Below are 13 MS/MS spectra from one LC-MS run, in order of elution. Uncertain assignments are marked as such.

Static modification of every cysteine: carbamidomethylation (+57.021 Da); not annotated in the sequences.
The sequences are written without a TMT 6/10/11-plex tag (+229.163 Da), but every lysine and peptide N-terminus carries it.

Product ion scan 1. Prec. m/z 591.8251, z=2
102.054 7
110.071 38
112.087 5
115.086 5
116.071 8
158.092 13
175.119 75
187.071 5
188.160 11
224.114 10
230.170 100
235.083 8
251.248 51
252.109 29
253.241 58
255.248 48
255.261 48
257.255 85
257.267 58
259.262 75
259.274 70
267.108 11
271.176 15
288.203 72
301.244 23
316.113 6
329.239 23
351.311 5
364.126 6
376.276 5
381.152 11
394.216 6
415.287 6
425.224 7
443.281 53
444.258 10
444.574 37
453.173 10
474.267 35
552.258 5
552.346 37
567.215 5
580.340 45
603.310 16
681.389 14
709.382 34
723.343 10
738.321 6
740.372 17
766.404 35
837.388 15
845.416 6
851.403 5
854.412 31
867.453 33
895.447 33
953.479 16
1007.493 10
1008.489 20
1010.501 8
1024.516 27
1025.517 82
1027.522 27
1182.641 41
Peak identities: immonium E at 102.054 | immonium H at 110.071 | immonium R-NH3 at 112.087 | y1-NH3 at 158.092 | y1 at 175.119 | intact tag at 230.170 | y2-NH3 at 271.176 | y2 at 288.203 | a1 at 301.244 | int(EGE) at 316.113 | b1 at 329.239 | int(NHE) at 381.152 | a2 at 415.287 | b2 at 443.281 | int(HEGE) at 453.173 | y4 at 474.267 | a3 at 552.346 | b3 at 580.340 | y5 at 603.310 | a4 at 681.389 | b4 at 709.382 | y6-NH3 at 723.343 | y6 at 740.372 | b5 at 766.404 | y7-NH3 at 837.388 | y7 at 854.412 | a6 at 867.453 | b6 at 895.447 | prec at 1182.641
Potential peptides:
1. VNHEGEIR, firm
Calculated mass: 1181.6356 Da; Explained intensity: 49%; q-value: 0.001; Protein's organism: Mytilus galloprovincialis; Observed mass: 1181.636 Da

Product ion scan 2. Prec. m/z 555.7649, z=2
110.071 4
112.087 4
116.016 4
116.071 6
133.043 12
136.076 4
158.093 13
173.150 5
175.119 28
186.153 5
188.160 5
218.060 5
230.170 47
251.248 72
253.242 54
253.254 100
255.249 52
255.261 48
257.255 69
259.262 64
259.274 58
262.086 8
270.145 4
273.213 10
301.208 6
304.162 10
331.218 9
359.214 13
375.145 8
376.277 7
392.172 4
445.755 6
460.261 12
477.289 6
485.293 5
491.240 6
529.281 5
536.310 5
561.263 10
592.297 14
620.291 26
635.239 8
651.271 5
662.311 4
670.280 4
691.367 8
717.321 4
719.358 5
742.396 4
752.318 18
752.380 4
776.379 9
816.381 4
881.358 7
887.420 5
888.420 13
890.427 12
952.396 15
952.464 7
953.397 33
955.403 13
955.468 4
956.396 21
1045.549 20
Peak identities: immonium R-NH3 at 112.087 | immonium C(cam) at 133.043 | y1-NH3 at 158.093 | y1 at 175.119 | intact tag at 230.170 | a1 at 331.218 | b1 at 359.214 | y3-NH3 at 375.145 | y3 at 392.172 | b2 at 460.261 | y4 at 491.240 | a3 at 592.297 | b3 at 620.291 | y5 at 651.271 | a4 at 691.367 | b4 at 719.358 | y6 at 752.318 | b5 at 776.379
Potential peptides:
1. ETCVGCR, firm
Calculated mass: 1109.5161 Da; Explained intensity: 23%; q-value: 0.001; Protein's organism: Mytilus galloprovincialis; Observed mass: 1109.515 Da

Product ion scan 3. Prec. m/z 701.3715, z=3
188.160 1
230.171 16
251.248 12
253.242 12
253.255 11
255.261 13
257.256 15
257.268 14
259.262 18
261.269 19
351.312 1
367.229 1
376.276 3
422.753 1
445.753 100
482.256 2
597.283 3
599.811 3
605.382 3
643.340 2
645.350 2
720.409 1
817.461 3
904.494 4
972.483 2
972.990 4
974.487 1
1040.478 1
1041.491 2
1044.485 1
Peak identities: intact tag at 230.171 | b1 at 367.229 | y1 at 376.276 | b2 at 482.256 | b3 at 597.283 | b6++ at 599.811 | y3 at 605.382 | y4 at 720.409 | y5 at 817.461 | y6 at 904.494
Potential peptides:
1. HDDKEDSPDTQK, good
Calculated mass: 2101.0896 Da; Explained intensity: 14%; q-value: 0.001; Protein's organism: Mytilus galloprovincialis; Observed mass: 2101.093 Da

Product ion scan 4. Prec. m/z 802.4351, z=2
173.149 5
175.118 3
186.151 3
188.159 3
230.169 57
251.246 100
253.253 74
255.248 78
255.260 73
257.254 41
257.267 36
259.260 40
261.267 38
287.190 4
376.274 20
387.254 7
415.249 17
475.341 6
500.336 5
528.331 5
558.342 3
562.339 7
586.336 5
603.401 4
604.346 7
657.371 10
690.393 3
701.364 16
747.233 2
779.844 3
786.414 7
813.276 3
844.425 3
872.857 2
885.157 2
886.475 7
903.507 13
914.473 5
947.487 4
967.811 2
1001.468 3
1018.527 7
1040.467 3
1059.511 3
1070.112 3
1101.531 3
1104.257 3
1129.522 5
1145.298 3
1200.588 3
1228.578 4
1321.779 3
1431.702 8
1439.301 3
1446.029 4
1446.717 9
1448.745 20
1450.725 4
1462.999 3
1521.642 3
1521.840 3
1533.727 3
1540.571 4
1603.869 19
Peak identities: intact tag at 230.169 | b1 at 287.190 | y1 at 376.274 | a2 at 387.254 | b2 at 415.249 | a3 at 500.336 | b3 at 528.331 | y3 at 562.339 | b4 at 657.371 | y4 at 690.393 | b5 at 786.414 | a6 at 886.475 | b6 at 914.473 | y6 at 947.487 | y7-NH3 at 1059.511
Potential peptides:
1. GQIEEQQGEK, good
Calculated mass: 1602.8619 Da; Explained intensity: 19%; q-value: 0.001; Protein's organism: Mytilus galloprovincialis; Observed mass: 1602.856 Da

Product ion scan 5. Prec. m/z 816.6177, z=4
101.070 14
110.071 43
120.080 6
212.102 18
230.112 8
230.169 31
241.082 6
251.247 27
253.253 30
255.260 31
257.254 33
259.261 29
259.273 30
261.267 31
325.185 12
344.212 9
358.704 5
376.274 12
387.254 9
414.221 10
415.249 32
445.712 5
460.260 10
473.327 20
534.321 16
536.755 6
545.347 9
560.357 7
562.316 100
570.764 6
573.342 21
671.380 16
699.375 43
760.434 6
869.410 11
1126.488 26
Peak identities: immonium Q at 101.070 | immonium H at 110.071 | immonium F at 120.080 | intact tag at 230.169 | b1 at 344.212 | y1 at 376.274 | a2 at 387.254 | b5++ at 414.221 | b2 at 415.249 | y2 at 473.327 | a3 at 534.321 | y3 at 560.357 | b3 at 562.316 | b8-H2O++ at 570.764 | a4 at 671.380 | b4 at 699.375 | y5 at 760.434
Potential peptides:
1. NAFHQEDSVNDDEEDDEEREASPK, good
Calculated mass: 3262.4540 Da; Explained intensity: 52%; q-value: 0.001; Protein's organism: Mytilus galloprovincialis; Observed mass: 3262.442 Da

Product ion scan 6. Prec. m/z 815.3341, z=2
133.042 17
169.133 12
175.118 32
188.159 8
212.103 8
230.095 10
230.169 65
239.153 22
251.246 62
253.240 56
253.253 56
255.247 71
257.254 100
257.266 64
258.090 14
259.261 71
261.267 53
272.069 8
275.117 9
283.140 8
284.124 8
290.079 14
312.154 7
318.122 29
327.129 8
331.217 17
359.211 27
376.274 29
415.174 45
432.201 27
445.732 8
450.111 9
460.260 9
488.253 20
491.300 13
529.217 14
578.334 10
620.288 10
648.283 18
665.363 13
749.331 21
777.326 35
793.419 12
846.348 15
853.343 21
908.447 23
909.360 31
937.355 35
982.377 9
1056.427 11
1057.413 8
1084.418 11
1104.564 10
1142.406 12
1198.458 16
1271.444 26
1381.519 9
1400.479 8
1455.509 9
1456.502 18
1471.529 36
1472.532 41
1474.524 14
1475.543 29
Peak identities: immonium C(cam) at 133.042 | y1 at 175.118 | intact tag at 230.169 | y2-NH3 at 318.122 | a1 at 331.217 | b1 at 359.211 | y3-NH3 at 415.174 | y3 at 432.201 | int(CEC) at 450.111 | a2 at 460.260 | b2 at 488.253 | y4-NH3 at 529.217 | a3 at 620.288 | b3 at 648.283 | a4 at 749.331 | b4 at 777.326 | y6 at 853.343 | a5 at 909.360 | b5 at 937.355 | y7 at 982.377 | a6 at 1056.427 | b6 at 1084.418 | y8 at 1142.406 | b7 at 1198.458 | y9 at 1271.444
Potential peptides:
1. EECECFNPCR, firm
Calculated mass: 1628.6584 Da; Explained intensity: 37%; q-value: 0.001; Protein's organism: Mytilus galloprovincialis; Observed mass: 1628.654 Da

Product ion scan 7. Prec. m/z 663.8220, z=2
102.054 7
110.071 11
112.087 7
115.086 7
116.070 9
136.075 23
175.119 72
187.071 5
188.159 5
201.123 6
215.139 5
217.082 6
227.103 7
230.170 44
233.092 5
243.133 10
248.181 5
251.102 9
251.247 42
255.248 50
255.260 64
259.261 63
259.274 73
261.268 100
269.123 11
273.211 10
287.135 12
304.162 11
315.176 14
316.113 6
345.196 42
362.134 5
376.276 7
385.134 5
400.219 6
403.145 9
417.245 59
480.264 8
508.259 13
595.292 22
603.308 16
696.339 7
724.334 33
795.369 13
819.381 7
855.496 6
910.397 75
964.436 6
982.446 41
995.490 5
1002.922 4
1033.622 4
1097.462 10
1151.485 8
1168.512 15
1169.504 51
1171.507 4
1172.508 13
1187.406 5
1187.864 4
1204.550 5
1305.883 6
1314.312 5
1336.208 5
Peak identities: immonium E at 102.054 | immonium R-NH3 at 112.087 | immonium Y at 136.075 | y1 at 175.119 | intact tag at 230.170 | y2-NH3 at 287.135 | y2 at 304.162 | int(EAD) at 316.113 | b1 at 345.196 | y3-NH3 at 400.219 | int(SEAD) at 403.145 | y3 at 417.245 | a2 at 480.264 | b2 at 508.259 | b3 at 595.292 | y5 at 603.308 | a4 at 696.339 | b4 at 724.334 | b5 at 795.369 | y7 at 819.381 | b6 at 910.397 | y8-H2O at 964.436 | y8 at 982.446
Potential peptides:
1. DYSEADLER, firm
Calculated mass: 1325.6302 Da; Explained intensity: 44%; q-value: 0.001; Protein's organism: Mytilus galloprovincialis; Observed mass: 1325.629 Da

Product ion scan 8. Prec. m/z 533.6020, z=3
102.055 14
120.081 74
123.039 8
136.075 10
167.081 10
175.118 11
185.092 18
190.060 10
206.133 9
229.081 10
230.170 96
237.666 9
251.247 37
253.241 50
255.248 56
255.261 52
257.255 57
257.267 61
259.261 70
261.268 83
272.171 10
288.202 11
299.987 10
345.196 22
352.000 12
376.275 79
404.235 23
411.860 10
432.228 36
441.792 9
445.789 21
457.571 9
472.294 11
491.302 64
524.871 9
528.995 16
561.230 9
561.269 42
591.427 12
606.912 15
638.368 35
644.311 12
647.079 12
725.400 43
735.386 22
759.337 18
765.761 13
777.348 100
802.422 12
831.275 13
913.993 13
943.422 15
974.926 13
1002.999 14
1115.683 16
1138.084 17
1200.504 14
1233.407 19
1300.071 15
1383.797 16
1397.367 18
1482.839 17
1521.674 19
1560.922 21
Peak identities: immonium E at 102.055 | immonium F at 120.081 | intact tag at 230.170 | b1 at 345.196 | y1 at 376.275 | a2 at 404.235 | b2 at 432.228 | y2 at 491.302 | b3 at 561.269 | y3 at 638.368 | b4-H2O at 644.311 | y4 at 725.400 | b5-H2O at 759.337 | b5 at 777.348 | b7-H2O at 943.422
Potential peptides:
1. DSETDPSFDK, firm
Calculated mass: 1597.7877 Da; Explained intensity: 40%; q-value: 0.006; Protein's organism: Mytilus galloprovincialis; Observed mass: 1597.784 Da

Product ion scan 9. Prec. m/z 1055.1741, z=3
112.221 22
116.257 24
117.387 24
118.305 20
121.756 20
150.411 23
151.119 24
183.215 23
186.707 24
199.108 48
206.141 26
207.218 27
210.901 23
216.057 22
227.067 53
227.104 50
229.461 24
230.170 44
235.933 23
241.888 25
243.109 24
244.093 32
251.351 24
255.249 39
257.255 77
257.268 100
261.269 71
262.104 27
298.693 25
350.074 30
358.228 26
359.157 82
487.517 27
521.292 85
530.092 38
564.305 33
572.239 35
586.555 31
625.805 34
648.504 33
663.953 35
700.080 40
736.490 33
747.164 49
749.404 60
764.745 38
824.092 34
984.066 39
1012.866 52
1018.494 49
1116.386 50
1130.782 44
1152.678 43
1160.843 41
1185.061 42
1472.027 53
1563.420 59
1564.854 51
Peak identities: intact tag at 230.170 | y2-H2O at 244.093 | y2 at 262.104 | b1 at 358.228 | y3 at 359.157 | b2 at 521.292 | b4 at 749.404 | b14++ at 1018.494
Potential peptides:
1. QYIDEEQNKGDGEAQVAVEDQPEN, good
Calculated mass: 3162.4995 Da; Explained intensity: 18%; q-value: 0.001; Protein's organism: Mytilus galloprovincialis; Observed mass: 3162.500 Da

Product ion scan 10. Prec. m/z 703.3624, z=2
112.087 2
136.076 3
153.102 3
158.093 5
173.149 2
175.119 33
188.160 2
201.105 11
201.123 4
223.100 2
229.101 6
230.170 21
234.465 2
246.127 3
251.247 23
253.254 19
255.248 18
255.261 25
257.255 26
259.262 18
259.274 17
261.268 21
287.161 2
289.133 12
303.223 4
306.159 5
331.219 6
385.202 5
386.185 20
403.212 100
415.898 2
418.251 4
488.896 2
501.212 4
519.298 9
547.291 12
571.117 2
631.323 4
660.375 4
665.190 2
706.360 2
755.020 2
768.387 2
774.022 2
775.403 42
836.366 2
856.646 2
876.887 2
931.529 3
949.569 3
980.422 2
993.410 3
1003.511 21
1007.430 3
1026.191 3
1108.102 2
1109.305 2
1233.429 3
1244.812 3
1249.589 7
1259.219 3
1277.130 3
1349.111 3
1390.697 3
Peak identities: immonium R-NH3 at 112.087 | y1-NH3 at 158.093 | y1 at 175.119 | int(PM-CO) at 201.105 | int(PM) at 229.101 | intact tag at 230.170 | y2-NH3 at 289.133 | a1 at 303.223 | y2 at 306.159 | b1 at 331.219 | y3-H2O at 385.202 | y3-NH3 at 386.185 | y3 at 403.212 | b2 at 418.251 | y4-NH3 at 501.212 | a3 at 519.298 | b3 at 547.291 | y5 at 631.323 | b4 at 660.375 | b5 at 775.403 | b7 at 1003.511
Potential peptides:
1. TSELDIDPMR, firm
Calculated mass: 1404.7122 Da; Explained intensity: 56%; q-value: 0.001; Protein's organism: Mytilus galloprovincialis; Observed mass: 1404.710 Da

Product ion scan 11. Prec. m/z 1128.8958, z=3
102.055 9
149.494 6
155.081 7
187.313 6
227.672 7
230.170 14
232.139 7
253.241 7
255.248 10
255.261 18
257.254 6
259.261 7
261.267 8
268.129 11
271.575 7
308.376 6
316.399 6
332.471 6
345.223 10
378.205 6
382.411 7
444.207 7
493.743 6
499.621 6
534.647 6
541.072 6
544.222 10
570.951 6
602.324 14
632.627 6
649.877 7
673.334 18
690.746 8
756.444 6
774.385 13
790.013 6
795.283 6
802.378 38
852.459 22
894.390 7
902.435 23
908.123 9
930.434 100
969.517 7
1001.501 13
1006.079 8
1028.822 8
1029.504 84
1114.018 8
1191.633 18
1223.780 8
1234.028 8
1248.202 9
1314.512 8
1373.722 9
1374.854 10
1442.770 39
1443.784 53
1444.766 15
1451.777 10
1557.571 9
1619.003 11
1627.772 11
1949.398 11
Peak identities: immonium E at 102.055 | int(PG) at 155.081 | intact tag at 230.170 | y2 at 232.139 | y3 at 345.223 | int(PSTEE) at 544.222 | y5 at 602.324 | b4 at 673.334 | a5 at 774.385 | b5 at 802.378 | y7 at 852.459 | a6 at 902.435 | b6 at 930.434 | a7 at 1001.501 | b7 at 1029.504 | y10 at 1191.633 | y13 at 1442.770 | y13 iso1 at 1443.784
Potential peptides:
1. EQGEEQVPSTEELQEPGPPLEHIQEIGR, good
Calculated mass: 3383.6684 Da; Explained intensity: 57%; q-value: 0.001; Protein's organism: Mytilus galloprovincialis; Observed mass: 3383.666 Da

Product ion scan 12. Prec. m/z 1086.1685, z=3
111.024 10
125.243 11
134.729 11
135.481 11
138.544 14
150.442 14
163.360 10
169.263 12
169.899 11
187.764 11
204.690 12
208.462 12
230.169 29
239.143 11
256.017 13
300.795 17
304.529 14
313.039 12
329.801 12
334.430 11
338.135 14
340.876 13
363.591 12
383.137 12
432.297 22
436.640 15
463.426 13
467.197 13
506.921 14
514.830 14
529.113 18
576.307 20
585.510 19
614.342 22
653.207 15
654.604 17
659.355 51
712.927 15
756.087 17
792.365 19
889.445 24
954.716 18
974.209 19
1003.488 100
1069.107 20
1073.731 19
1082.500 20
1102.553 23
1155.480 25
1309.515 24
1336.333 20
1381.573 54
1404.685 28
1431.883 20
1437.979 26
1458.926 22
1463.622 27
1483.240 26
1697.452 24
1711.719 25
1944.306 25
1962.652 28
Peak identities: intact tag at 230.169 | y5 at 576.307 | b4 at 659.355 | b6 at 889.445 | b7 at 1003.488 | b8 at 1102.553 | y10 at 1155.480 | y12 at 1381.573
Potential peptides:
1. NISDTENVITDQSTQPESDDFDSNLSR, good
Calculated mass: 3255.4854 Da; Explained intensity: 27%; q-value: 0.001; Protein's organism: Mytilus galloprovincialis; Observed mass: 3255.484 Da

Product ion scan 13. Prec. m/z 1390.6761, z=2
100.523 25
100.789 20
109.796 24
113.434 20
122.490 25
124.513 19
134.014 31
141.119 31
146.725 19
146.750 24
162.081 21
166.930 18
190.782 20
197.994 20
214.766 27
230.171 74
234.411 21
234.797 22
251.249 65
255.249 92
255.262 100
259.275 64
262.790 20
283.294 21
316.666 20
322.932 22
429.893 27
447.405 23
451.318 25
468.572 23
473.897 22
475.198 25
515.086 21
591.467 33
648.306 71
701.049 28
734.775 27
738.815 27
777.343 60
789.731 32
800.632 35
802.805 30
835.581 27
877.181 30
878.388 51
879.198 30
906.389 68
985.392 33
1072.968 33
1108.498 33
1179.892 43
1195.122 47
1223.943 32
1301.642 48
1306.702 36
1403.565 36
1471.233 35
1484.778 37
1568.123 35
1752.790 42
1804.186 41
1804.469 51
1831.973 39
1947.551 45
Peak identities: intact tag at 230.171 | b4 at 648.306 | b5 at 777.343 | a6 at 878.388 | b6 at 906.389 | y9 at 1306.702
Potential peptides:
1. SSEDEEVPEGADGPYELKEEL, tentative
Observed mass: 2779.338 Da

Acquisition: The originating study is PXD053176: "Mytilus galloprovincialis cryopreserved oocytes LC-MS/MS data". The specimen is from Mytilus galloprovincialis. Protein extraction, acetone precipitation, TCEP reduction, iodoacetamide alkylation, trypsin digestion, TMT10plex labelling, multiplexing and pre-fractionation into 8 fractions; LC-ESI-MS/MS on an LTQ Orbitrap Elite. Recorded for this sample: material: oocytes; multiplexed conditions: seawater control, DMSO 1.5 M, ethylene glycol 1.5 M, each cryoprotectant with flash freezing or monitored slow freezing; fraction: 1. The enzyme used for digestion was trypsin. The experiment used LTQ Orbitrap Elite as its mass spectrometer.